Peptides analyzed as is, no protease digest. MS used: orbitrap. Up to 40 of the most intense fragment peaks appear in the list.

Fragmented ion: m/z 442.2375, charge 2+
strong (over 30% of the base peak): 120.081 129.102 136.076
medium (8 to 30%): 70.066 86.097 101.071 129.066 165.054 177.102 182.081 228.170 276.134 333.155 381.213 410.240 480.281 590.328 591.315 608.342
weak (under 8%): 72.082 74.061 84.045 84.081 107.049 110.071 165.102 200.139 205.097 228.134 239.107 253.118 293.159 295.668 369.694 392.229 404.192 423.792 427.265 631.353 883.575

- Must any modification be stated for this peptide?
  No modification to report.

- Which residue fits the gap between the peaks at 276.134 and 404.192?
  The gap is 128.058, which matches glutamine (Q), residue mass 128.059.

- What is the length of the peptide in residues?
  8 residues.

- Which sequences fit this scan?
  1) AGFQVKAY (confidence 0.99)

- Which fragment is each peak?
  - y1, 182.081
- y2, 253.118
- y3, 381.213
- y4, 480.281
- y5, 608.342
- b2, 129.066
- b3, 276.134
- b4, 404.192
- b6, 631.353
- y5-NH3, 591.315
- y6-NH3++, 369.694
- a2, 101.071
- int(GF-CO), 177.102
- int(KA), 200.139
- int(GF), 205.097
- int(QV), 228.134
- int(VK), 228.170
- int(GFQ), 333.155
- int(QVKA), 427.265
- imm(V), 72.082
- imm(Q-NH3), 84.045
- imm(K-NH3), 84.081
- imm(F), 120.081
- imm(Y), 136.076

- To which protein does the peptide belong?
  Fc receptor-like A (FCRLA, Q7L513), residues 58 to 65.

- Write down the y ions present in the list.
  y1, y2, y3, y4 and y5.

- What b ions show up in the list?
  b2, b3, b4 and b6.

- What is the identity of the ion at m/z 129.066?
  m/z 129.066 represents b2, namely the first 2 residues (AG), charge 1+.